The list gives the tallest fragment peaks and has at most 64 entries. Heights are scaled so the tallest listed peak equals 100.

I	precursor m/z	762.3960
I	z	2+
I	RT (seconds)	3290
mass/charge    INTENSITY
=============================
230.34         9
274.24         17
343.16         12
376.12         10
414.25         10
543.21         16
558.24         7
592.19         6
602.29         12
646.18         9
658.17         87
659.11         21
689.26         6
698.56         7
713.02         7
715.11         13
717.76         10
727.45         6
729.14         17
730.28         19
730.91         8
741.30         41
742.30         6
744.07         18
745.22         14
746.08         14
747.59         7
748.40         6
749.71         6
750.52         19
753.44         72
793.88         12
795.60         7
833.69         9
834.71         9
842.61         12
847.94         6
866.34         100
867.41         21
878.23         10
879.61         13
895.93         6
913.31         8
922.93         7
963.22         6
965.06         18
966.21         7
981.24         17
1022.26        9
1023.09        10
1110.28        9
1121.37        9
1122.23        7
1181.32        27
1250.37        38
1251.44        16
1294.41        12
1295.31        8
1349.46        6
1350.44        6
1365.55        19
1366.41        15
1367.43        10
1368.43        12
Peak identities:
  274.24 y2
  343.16 b1
  414.25 b2
  543.21 b3
  646.18 y6
  658.17 b4
  659.11 b4 13C
  715.11 b5
  753.44 precursor-H2O++
  866.34 y8
  867.41 y8 13C
  878.23 b6
  963.22 y9-H2O
  981.24 y9
  1022.26 b8
  1110.28 y10
  1121.37 b9
  1122.23 b9 13C
  1181.32 y11
  1250.37 b10
  1251.44 b10 13C
  1349.46 b11
  1350.44 b11 13C
Candidate sequences:
1. (+229.16)-LAEDGYSGVEVR, 99%
Chemical formula: C63[13C]4H107N16[15N]O23
Calculated mass: 1522.7830 Da
Mass error: -3.7 ppm
Protein: Small ribosomal subunit protein uS3 (RPS3, P23396)
Position in protein: 29-40
Organism: Homo sapiens
Observed mass: 1522.777 Da
Cleavage: one end was not made by the enzyme

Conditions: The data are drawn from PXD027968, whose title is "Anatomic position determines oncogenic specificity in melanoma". The sample comes from Homo sapiens. Recorded for this sample: strain: WM3918; material: melanoma cells; genotype: CRKL overexpression; extract: anti-V5 immunoprecipitation; multiplexed groups: V5-tagged CRKL bait (6 replicates) and untagged CRKL control (5 replicates). Proteins were subjected to digestion with trypsin. Note that the data were acquired on Orbitrap Fusion Lumos with CID fragmentation. Low-resolution MS/MS; allow 0.5 m/z on fragment masses.